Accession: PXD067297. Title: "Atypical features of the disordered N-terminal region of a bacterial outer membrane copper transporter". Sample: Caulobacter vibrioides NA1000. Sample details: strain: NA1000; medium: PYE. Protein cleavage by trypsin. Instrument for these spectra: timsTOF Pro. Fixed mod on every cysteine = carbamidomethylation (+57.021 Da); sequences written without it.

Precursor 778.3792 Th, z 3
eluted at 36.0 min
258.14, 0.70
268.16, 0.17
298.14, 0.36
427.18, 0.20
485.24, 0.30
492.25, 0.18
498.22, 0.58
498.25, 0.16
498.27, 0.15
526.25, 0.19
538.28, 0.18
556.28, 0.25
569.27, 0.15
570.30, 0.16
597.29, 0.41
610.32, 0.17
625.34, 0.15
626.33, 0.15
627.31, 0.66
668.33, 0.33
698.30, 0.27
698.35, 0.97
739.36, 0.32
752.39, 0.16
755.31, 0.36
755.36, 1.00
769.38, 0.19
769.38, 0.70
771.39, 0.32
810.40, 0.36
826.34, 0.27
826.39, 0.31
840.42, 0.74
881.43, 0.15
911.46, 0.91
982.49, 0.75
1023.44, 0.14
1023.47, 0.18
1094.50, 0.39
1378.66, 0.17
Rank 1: AAAAEAAAAAAAAPAVEEAPAEEAPAA
Certainty: 90%
PTMs: none
Formula: C99H157N27O38
Monoisotopic mass: 2332.1183 Da
Measured neutral mass: 2332.116 Da
Order not shown by the fragments: A1-A6, P14-E18, P20-A24, P25-A27
Annotated peaks: 258.14: y3, 755.36: y8, 826.39: y9, 485.24: b6, 556.28: b7, 627.31: b8, 698.35: b9, 769.38: b10, 840.42: b11, 911.46: b12, 982.49: b13, 268.16: internal-PAV, 427.18: internal-EEAP, 498.22: internal-PAEEA, 526.25: internal-PAVEE, 597.29: internal-PAVEEA